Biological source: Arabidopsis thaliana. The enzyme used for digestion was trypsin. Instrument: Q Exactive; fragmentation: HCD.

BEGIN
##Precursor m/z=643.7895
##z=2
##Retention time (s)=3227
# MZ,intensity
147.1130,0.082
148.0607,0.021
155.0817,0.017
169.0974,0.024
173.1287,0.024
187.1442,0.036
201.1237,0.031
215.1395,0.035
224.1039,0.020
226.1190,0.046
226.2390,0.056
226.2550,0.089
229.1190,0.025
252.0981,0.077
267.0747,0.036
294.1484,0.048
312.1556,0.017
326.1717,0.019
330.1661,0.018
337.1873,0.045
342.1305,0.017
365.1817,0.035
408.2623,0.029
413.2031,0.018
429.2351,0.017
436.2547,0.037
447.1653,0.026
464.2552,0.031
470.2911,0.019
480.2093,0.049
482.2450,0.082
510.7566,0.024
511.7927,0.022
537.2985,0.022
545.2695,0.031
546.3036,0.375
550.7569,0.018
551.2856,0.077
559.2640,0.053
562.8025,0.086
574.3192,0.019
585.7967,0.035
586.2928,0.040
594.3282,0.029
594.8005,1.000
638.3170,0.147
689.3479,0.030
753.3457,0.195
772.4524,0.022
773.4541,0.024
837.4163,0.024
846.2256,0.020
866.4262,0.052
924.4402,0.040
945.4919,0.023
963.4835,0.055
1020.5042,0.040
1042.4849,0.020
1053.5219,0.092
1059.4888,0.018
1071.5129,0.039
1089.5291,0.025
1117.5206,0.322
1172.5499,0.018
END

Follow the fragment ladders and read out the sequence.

The 2+ precursor at m/z 643.7895 corresponds to a neutral mass of 1285.564 Da.

y ladder, starting at 19.018 for water plus a proton, read from the C-terminus:
y1 147.1130: +128.0952 = K
y2 294.1484: +147.0354 = M(+15.99)
y4 464.2552: +170.1068 = possibly A + V, or G + L/I
y5 551.2856: +87.0304 = S
y6 638.3170: +87.0314 = S
y7 753.3457: +115.0287 = D
y8 866.4262: +113.0805 = L/I
y9 963.4835: +97.0573 = P
y10 1020.5042: +57.0207 = G
The last y ion falls 266.07 short of MH+, which corresponds to a stretch that the mass alone does not identify

Result: (266.07 Da)GPLDSS(170.1068 Da)M[+15.9949]K, incomplete where a mass is shown. Mass does not tell L from I, so L stands for either.

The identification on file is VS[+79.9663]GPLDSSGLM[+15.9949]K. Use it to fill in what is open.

Gap 266.07 -> VS[+79.9663] (266.067)
Gap 170.1068 -> GL (170.106)
Total: 1285.563 Da calculated, 1285.564 Da from the precursor.

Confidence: near certain
Peak identities: 147.11 = y1 +K | 294.15 = y2 +M[+15.9949] | 464.26 = y4 +GL | 551.29 = y5 +S | 638.32 = y6 +S | 753.35 = y7 +D | 866.43 = y8 +L | 963.48 = y9 +P | 482.25 = y9^2 | 1020.50 = y10 +G | 510.76 = y10^2 | 267.07 = b2 +VS[+79.9663] | 574.32 = y6-CH4SO | 689.35 = y7-CH4SO | 1089.53 = y11-H3PO4 | 545.27 = y11-H3PO4^2 | 169.10 = b2-H3PO4 | 226.12 = b3-H3PO4 | 436.25 = b5-H3PO4 | 1042.48 = b11-H3PO4 | 594.80 = prec-H3PO4^2 | 155.08 = internal GP | 201.12 = internal LD-CO | 229.12 = internal LD | 326.17 = internal PLD | 413.20 = internal PLDS